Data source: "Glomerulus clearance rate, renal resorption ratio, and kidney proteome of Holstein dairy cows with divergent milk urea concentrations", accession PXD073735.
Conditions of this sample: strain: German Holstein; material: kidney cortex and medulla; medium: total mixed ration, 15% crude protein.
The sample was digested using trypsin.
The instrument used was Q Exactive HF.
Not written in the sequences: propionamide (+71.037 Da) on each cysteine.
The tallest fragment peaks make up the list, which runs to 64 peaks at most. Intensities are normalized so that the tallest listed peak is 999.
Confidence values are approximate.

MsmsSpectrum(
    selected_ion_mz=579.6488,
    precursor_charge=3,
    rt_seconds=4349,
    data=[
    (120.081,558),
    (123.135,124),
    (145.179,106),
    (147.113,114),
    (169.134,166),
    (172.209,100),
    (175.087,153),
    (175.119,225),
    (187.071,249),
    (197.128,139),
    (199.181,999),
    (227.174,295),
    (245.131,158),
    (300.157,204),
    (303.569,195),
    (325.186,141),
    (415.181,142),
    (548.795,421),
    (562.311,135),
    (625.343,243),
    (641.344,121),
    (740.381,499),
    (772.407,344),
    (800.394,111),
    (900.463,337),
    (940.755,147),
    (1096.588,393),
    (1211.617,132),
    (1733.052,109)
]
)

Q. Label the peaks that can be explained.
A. 120.081 imm(F) | 169.134 int(PV-CO) | 175.119 y1 | 187.071 int(GE) | 197.128 int(PV) | 199.181 a2 | 227.174 b2 | 300.157 int(LGE) | 325.186 int(PVQ) | 415.181 int(GELD) | 548.795 y9^2 | 625.343 y5 | 641.344 b6 | 772.407 y6 | 900.463 y7 | 1096.588 y9 | 1211.617 y10

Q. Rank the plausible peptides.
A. LLGELDPVQFAELHR (99%)

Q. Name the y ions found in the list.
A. y1, y5, y6, y7, y9 and y10.